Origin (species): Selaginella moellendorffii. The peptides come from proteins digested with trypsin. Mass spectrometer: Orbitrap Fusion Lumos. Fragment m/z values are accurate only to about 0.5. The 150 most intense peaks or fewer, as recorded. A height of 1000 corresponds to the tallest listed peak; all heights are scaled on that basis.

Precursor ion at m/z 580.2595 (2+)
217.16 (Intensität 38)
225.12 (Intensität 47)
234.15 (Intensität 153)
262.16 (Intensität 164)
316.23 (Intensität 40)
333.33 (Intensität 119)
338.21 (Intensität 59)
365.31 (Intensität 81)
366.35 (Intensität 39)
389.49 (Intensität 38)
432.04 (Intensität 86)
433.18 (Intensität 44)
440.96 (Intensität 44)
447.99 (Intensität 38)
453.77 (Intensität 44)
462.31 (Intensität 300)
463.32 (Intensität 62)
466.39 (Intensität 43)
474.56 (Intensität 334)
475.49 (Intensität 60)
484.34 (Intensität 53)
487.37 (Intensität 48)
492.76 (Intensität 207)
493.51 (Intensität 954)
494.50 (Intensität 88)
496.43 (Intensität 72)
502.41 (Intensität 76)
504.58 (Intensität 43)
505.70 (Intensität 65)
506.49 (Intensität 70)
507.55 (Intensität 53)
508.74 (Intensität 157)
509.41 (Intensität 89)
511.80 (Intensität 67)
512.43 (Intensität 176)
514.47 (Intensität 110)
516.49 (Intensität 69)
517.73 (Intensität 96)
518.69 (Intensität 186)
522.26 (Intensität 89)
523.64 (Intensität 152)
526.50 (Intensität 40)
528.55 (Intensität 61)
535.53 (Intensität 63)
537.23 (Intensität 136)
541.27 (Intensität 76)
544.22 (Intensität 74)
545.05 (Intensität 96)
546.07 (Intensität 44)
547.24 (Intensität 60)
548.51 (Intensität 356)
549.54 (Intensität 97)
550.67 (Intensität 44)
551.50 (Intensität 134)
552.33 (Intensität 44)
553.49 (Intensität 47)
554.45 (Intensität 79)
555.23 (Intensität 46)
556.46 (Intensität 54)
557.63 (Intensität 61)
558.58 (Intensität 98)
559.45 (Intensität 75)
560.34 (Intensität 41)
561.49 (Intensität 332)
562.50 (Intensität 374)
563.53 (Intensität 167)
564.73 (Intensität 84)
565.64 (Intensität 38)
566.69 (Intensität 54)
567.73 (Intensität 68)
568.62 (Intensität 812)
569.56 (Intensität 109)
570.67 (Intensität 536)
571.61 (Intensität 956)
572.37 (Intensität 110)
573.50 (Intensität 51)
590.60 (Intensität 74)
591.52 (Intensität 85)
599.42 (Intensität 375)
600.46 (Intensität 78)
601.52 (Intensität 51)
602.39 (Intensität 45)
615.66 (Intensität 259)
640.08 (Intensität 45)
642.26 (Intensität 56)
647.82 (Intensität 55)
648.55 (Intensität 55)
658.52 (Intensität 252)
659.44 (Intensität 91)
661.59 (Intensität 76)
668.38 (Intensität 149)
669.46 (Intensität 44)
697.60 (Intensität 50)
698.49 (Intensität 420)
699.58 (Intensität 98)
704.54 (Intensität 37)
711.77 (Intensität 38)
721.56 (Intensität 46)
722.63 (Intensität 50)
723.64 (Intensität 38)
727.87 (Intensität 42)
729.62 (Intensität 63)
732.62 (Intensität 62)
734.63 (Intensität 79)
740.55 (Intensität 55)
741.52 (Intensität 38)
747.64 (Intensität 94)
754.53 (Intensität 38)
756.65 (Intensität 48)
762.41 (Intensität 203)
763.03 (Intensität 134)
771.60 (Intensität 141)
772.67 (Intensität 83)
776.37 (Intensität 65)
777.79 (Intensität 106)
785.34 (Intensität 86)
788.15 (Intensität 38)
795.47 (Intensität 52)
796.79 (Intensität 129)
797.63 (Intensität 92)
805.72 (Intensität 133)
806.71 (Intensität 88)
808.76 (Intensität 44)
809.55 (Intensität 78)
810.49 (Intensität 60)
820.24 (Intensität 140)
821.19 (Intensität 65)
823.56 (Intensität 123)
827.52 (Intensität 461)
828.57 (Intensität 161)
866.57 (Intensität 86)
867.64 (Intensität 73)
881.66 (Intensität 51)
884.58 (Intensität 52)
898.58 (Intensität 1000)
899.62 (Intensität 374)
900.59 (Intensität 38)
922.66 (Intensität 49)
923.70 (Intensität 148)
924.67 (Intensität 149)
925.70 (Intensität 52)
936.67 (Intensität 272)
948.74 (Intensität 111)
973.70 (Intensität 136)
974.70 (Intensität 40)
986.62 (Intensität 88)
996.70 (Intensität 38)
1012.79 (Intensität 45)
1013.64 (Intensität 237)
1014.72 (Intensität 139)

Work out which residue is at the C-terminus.
Lysine (K)

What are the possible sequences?
1. NFAEVSM(+15.99)AM(+15.99)K, very strong, 99%

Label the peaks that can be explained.
262.16 b(2)+
316.23 b(3)-NH3+
333.33 b(3)+
365.31 y(3)+
462.31 b(4)+
463.32 b(4)+ isotope
512.43 y(4)+
561.49 b(5)+
571.61 parent-H2O++
599.42 y(5)+
600.46 y(5)+ isotope
698.49 y(6)+
699.58 y(6)+ isotope
795.47 b(7)+
827.52 y(7)+
828.57 y(7)+ isotope
866.57 b(8)+
898.58 y(8)+
899.62 y(8)+ isotope
1013.64 b(9)+
1014.72 b(9)+ isotope

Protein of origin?
oligopeptidase A (SELMODRAFT_439159, D8R0T9), residues 286 to 295 (shared; other genes: 1).

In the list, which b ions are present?
b2, b3, b4, b5, b7, b8 and b9.